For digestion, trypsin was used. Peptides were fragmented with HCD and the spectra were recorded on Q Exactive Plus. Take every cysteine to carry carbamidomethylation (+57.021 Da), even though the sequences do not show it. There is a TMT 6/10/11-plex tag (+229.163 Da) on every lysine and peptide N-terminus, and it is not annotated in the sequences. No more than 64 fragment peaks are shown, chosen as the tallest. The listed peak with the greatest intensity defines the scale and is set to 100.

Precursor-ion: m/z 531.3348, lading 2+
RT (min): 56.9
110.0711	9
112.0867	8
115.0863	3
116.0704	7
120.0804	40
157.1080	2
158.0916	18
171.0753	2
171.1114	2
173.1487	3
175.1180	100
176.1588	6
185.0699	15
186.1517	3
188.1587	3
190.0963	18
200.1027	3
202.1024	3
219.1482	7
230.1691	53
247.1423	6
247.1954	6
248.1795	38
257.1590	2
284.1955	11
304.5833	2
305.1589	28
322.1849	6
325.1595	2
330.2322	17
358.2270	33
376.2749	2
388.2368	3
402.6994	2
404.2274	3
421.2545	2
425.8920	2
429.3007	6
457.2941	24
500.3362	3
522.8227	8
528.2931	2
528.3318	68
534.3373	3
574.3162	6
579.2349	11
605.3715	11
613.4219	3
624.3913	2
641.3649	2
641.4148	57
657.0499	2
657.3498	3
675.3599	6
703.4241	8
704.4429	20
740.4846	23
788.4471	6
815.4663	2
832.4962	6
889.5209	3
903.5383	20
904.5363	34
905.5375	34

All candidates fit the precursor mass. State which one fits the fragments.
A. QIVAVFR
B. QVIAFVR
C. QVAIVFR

QVAIVFR (C). Matching the b and y ions to the spectrum gives 7 for A, 7 for B and 11 for C.

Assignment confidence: near certain
Ion assignments: 175.12 (y1+), 322.18 (y2+), 421.25 (y3+), 534.34 (y4+), 605.37 (y5+), 704.44 (y6+), 358.23 (b1+), 457.29 (b2+), 528.33 (b3+), 641.41 (b4+), 740.48 (b5+), 157.11 (y1-H2O+), 158.09 (y1-NH3+), 305.16 (y2-NH3+), 404.23 (y3-NH3+), 624.39 (b4-NH3+), 330.23 (a1+), 429.30 (a2+), 500.34 (a3+), 613.42 (a4+), 522.82 (prec-NH3++), 171.11 (int(VA)), 219.15 (int(VF-CO)), 247.14 (int(VF)), 284.20 (int(VAI)), 112.09 (immonium R-NH3), 120.08 (immonium F), 230.17 (whole tag)